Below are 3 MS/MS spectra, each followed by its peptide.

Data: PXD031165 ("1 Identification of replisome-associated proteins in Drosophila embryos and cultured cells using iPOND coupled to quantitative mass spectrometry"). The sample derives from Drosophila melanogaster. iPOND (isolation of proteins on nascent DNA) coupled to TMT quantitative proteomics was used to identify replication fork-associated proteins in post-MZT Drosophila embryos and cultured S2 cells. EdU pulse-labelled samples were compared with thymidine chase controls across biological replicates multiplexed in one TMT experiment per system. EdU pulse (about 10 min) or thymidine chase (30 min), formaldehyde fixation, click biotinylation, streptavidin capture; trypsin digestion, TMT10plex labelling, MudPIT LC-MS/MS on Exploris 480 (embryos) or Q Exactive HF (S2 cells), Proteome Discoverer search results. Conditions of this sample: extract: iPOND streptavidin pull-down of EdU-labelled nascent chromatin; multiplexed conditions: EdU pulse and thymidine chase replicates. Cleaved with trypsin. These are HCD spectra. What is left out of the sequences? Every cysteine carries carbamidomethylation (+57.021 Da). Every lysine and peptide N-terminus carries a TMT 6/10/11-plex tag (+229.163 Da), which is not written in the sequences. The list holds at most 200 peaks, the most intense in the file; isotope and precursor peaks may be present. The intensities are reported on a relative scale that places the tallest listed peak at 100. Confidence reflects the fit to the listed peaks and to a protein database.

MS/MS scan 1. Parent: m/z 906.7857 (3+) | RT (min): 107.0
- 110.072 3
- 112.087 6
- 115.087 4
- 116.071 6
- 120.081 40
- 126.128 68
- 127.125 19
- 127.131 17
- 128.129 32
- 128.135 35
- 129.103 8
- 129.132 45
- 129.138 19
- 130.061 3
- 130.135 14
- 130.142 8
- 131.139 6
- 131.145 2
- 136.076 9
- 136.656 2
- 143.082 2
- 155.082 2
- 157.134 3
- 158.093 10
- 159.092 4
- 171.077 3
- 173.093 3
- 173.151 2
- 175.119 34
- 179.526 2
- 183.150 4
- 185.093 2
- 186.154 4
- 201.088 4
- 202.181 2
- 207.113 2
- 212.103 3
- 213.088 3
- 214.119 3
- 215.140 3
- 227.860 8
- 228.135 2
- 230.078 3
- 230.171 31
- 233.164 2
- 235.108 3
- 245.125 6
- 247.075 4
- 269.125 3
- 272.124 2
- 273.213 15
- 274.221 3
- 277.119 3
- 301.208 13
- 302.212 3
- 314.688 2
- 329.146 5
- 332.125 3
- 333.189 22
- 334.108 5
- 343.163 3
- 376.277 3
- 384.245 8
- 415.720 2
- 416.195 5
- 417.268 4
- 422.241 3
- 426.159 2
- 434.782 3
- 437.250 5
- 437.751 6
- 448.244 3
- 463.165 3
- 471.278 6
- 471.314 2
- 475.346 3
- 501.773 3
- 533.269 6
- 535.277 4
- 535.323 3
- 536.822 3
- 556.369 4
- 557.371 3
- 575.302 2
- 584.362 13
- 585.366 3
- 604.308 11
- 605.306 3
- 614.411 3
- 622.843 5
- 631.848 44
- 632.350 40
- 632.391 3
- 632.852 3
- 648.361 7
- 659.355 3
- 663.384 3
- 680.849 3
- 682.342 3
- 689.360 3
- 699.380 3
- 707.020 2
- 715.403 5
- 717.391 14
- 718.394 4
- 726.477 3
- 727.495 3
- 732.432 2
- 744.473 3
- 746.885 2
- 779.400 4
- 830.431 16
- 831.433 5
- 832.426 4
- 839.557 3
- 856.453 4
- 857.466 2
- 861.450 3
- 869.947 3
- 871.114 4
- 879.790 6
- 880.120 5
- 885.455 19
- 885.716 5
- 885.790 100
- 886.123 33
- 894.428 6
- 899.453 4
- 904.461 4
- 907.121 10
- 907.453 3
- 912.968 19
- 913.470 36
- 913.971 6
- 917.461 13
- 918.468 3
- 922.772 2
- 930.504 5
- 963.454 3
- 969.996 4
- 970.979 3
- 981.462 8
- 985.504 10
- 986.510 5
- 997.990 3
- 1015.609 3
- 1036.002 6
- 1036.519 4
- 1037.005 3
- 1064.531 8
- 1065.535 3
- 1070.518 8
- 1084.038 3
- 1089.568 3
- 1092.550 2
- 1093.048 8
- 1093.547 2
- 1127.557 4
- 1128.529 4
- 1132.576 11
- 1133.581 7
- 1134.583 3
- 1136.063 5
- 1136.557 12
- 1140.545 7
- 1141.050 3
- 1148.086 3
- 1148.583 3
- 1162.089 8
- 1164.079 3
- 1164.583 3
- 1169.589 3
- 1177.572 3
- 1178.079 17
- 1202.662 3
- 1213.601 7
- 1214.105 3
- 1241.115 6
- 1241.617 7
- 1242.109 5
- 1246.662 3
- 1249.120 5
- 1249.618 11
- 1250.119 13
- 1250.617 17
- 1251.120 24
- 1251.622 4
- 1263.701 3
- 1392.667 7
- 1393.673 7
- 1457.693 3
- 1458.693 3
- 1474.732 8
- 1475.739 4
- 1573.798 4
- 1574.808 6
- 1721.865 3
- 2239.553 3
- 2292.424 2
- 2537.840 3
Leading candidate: AM[+15.9949]SIMN[+0.9840]SFVNDIFERIAAEASR
Reliability: 0.99
Peak annotations:
175.119  y1
333.189  y3
533.269  y5
604.308  y6
717.391  y7
437.250  y8++
501.773  y9++
575.302  y10++
631.848  y11++
689.360  y12++
912.968  y16++
1036.002  y18++
1092.550  y19++
1136.063  y20++
301.208  b1
448.244  b2
535.277  b3
648.361  b4
779.400  b5
894.428  b6
981.462  b7
1128.529  b8
158.093  y1-NH3
245.125  y2-NH3
699.380  y7-H2O
985.504  y9-NH3
1132.576  y10-NH3
622.843  y11-H2O++
680.849  y12-NH3++
1474.732  y13-NH3
1573.798  y14-NH3
904.461  y16-NH3++
1084.038  y19-NH3++
1127.557  y20-NH3++
384.245  b2-CH4SO
471.278  b3-CH4SO
584.362  b4-CH4SO
715.403  b5-CH4SO
830.431  b6-CH4SO
917.461  b7-CH4SO
963.454  b7-H2O
1064.531  b8-CH4SO
1392.667  b11-CH4SO
273.213  a1
885.455  precursor-CH4SO+++
272.124  AAE internal
329.146  VND internal
334.108  MN[+0.9840]S internal
343.163  NDI internal
112.087  Imm-R-NH3
120.081  Imm-F
230.171  cleaved tag
126.128  reporter ion
127.125  reporter ion
127.131  reporter ion
128.129  reporter ion
128.135  reporter ion
129.132  reporter ion
129.138  reporter ion
130.135  reporter ion
130.142  reporter ion
131.139  reporter ion
131.145  reporter ion
302.212  b1 M+1
585.366  b4-CH4SO M+1
632.350  y11++ M+1
632.852  y11++ M+2
718.394  y7 M+1
831.433  b6-CH4SO M+1
913.470  y16++ M+1
913.971  y16++ M+2
918.468  b7-CH4SO M+1
986.510  y9-NH3 M+1
1065.535  b8-CH4SO M+1
1133.581  y10-NH3 M+1
1134.583  y10-NH3 M+2
1136.557  y20++ M+1
1393.673  b11-CH4SO M+1
1475.739  y13-NH3 M+1
1574.808  y14-NH3 M+1

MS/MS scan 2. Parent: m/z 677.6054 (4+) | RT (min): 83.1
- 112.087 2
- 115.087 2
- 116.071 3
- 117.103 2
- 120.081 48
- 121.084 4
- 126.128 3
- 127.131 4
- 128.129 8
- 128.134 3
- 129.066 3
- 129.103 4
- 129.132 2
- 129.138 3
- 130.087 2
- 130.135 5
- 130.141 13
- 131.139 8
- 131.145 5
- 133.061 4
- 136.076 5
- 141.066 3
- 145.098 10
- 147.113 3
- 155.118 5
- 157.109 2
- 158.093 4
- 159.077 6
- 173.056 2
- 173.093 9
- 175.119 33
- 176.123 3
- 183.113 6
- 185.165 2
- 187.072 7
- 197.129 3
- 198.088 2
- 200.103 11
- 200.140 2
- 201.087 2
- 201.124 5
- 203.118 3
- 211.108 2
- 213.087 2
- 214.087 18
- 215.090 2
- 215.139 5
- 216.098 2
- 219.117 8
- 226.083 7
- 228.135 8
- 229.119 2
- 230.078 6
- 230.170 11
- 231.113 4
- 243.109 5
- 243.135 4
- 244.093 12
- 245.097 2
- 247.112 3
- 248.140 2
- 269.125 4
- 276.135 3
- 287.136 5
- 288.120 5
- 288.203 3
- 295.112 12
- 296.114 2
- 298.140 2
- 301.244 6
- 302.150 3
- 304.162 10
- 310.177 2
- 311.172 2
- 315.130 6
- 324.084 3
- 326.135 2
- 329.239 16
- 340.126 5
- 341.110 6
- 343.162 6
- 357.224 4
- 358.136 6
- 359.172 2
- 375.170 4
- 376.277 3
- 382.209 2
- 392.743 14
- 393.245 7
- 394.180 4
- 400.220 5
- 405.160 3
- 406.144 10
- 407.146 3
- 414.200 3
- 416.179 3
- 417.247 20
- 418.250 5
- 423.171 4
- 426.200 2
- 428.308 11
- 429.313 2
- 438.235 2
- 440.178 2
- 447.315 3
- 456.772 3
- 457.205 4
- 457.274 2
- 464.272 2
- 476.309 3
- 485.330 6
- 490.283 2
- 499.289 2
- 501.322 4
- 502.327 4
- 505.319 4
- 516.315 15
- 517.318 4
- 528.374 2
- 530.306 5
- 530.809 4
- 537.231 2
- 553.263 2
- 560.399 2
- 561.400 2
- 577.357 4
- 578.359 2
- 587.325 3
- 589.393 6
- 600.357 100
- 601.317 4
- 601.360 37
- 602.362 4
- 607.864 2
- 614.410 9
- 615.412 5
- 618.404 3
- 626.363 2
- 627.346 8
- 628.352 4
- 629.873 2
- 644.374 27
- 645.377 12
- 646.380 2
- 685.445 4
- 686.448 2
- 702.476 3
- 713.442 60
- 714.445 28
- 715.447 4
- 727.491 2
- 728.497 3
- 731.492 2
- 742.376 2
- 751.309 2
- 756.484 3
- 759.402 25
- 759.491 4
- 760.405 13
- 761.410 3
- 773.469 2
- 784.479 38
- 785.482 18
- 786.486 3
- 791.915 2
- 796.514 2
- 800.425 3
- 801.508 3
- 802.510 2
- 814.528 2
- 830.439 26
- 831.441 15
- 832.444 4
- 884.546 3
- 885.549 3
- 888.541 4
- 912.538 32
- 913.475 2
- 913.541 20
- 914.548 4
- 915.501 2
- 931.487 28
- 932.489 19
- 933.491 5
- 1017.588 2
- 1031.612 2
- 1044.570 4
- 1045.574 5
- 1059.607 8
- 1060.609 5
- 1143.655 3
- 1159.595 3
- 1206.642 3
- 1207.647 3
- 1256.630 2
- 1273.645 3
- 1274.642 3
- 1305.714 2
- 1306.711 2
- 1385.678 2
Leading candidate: VVGDLAQFM[+15.9949]VQNDLTADQVLER as its M+1 isotope
Reliability: 0.99
Peak annotations:
175.119  y1
304.162  y2
417.247  y3
516.315  y4
644.374  y5
759.402  y6
830.439  y7
931.487  y8
1044.570  y9
1159.595  y10
1273.645  y11
329.239  b1
428.308  b2
485.330  b3
600.357  b4
713.442  b5
784.479  b6
912.538  b7
1059.607  b8
1206.642  b9
1305.714  b10
157.109  y1-H2O
158.093  y1-NH3
287.136  y2-NH3
400.220  y3-NH3
499.289  y4-NH3
626.363  y5-H2O
627.346  y5-NH3
742.376  y6-NH3
913.475  y8-H2O
301.244  a1
685.445  a5
756.484  a6
884.546  a7
1031.612  a8
145.098  TA-CO internal
159.077  AD-CO internal
173.056  GD internal
173.093  TA internal
187.072  AD internal
197.129  LT-H2O internal
200.103  AQ internal
200.140  VQ-CO internal
201.124  DL-CO internal
215.139  LT internal
216.098  DQ-CO internal
219.117  M[+15.9949]V-CO internal
228.135  VQ internal
229.119  DL internal
230.078  ND internal
243.109  QN internal
243.135  LE internal
244.093  DQ internal
247.112  M[+15.9949]V internal
248.140  QF-CO internal
276.135  QF internal
288.120  TAD internal
295.112  FM[+15.9949] internal
315.130  ADQ internal
343.162  NDL internal
358.136  QND internal
375.170  M[+15.9949]VQ internal
394.180  FM[+15.9949]V internal
414.200  ADQV internal
416.179  TADQ internal
423.171  QFM[+15.9949] internal
457.205  VQND internal
112.087  Imm-R-NH3
120.081  Imm-F
230.170  cleaved tag
126.128  reporter ion
127.131  reporter ion
128.129  reporter ion
128.134  reporter ion
129.132  reporter ion
129.138  reporter ion
130.135  reporter ion
130.141  reporter ion
131.139  reporter ion
131.145  reporter ion
121.084  Imm-F M+1
176.123  y1 M+1
245.097  DQ internal M+1
296.114  FM[+15.9949] internal M+1
418.250  y3 M+1
429.313  b2 M+1
517.318  y4 M+1
601.360  b4 M+1
602.362  b4 M+2
628.352  y5-NH3 M+1
645.377  y5 M+1
646.380  y5 M+2
686.448  a5 M+1
714.445  b5 M+1
715.447  b5 M+2
760.405  y6 M+1
761.410  y6 M+2
785.482  b6 M+1
786.486  b6 M+2
831.441  y7 M+1
832.444  y7 M+2
885.549  a7 M+1
913.541  b7 M+1
914.548  b7 M+2
932.489  y8 M+1
933.491  y8 M+2
1045.574  y9 M+1
1060.609  b8 M+1
1207.647  b9 M+1
1274.642  y11 M+1
1306.711  b10 M+1

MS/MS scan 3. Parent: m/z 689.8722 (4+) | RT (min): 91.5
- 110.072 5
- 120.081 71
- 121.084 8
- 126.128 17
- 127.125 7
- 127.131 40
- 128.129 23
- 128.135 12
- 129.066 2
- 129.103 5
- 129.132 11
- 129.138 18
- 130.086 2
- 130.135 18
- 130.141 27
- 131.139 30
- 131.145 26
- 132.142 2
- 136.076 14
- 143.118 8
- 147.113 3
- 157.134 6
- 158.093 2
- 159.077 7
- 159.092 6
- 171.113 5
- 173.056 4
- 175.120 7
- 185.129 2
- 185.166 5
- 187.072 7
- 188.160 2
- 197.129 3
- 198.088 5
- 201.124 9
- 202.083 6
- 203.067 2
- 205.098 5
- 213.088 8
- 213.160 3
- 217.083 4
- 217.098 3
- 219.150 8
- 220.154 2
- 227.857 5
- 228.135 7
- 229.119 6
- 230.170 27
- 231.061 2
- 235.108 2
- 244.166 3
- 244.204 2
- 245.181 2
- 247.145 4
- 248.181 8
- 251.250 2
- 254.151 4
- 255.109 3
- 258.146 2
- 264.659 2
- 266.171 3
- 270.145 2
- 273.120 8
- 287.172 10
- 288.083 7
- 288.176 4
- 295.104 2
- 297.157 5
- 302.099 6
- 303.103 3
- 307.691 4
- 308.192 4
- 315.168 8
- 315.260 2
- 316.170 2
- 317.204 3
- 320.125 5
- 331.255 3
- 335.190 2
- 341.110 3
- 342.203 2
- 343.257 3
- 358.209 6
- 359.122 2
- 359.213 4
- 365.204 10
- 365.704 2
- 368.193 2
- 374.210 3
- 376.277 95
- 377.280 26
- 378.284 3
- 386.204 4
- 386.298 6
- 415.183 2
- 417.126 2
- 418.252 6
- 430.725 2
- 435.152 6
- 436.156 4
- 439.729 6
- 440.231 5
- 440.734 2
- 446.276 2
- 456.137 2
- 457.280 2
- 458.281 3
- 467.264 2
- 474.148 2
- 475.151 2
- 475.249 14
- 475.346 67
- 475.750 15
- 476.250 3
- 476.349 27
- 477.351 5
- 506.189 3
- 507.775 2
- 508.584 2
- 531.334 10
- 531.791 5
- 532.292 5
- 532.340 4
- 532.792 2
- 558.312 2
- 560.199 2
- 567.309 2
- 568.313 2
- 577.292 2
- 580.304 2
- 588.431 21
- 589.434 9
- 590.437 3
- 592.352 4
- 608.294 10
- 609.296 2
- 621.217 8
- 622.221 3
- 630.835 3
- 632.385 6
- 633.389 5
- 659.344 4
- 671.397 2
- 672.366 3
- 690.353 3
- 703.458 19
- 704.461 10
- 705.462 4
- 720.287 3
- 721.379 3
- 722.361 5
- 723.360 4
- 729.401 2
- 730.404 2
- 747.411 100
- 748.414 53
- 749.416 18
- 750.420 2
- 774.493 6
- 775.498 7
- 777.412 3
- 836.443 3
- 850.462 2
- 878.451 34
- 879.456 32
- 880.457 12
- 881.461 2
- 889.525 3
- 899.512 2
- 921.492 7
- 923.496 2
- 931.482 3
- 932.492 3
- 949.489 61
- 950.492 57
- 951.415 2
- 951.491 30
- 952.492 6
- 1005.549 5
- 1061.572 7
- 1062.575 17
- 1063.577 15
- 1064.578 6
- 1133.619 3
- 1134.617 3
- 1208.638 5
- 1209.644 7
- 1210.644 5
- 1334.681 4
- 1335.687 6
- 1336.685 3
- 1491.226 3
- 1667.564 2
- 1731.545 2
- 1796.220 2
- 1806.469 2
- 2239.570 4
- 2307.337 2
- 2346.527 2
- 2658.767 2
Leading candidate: STLTDMAIASGGIVFGDDADLVK as its M+2 isotope
Reliability: 0.99
Peak annotations:
376.277  y1
475.346  y2
588.431  y3
703.458  y4
774.493  y5
889.525  y6
1061.572  y8
1208.638  y9
317.204  b1
418.252  b2
531.334  b3
632.385  b4
747.411  b5
878.451  b6
949.489  b7
1062.575  b8
1133.619  b9
1334.681  b12
729.401  b5-H2O
931.482  b7-H2O
850.462  a6
921.492  a7
143.118  GI-CO internal
157.134  AI-CO internal
159.077  AS internal
171.113  GI internal
173.056  GD internal
185.129  AI internal
185.166  IV-CO internal
187.072  DA internal
201.124  DL-CO internal
202.083  SGG internal
203.067  DD-CO internal
205.098  FG internal
213.160  IV internal
217.083  TD internal
219.150  VF-CO internal
228.135  GGI internal
229.119  DL internal
231.061  DD internal
247.145  VF internal
273.120  ASGG internal
288.083  GDD internal
302.099  DDA internal
315.168  SGGI internal
316.170  MAI internal
320.125  FGD internal
359.122  GDDA internal
415.183  DADL internal
417.126  DDAD internal
435.152  FGDD internal
120.081  Imm-F
230.170  cleaved tag
126.128  reporter ion
127.125  reporter ion
127.131  reporter ion
128.129  reporter ion
128.135  reporter ion
129.132  reporter ion
129.138  reporter ion
130.135  reporter ion
130.141  reporter ion
131.139  reporter ion
131.145  reporter ion
121.084  Imm-F M+1
132.142  reporter ion M+1
220.154  VF-CO internal M+1
303.103  DDA internal M+1
377.280  y1 M+1
378.284  y1 M+2
476.349  y2 M+1
477.351  y2 M+2
532.340  b3 M+1
589.434  y3 M+1
590.437  y3 M+2
633.389  b4 M+1
704.461  y4 M+1
705.462  y4 M+2
730.404  b5-H2O M+1
748.414  b5 M+1
749.416  b5 M+2
750.420  b5 M+3
775.498  y5 M+1
879.456  b6 M+1
880.457  b6 M+2
881.461  b6 M+3
932.492  b7-H2O M+1
950.492  b7 M+1
951.491  b7 M+2
952.492  b7 M+3
1063.577  b8 M+1
1064.578  b8 M+2
1134.617  b9 M+1
1209.644  y9 M+1
1210.644  y9 M+2
1335.687  b12 M+1
1336.685  b12 M+2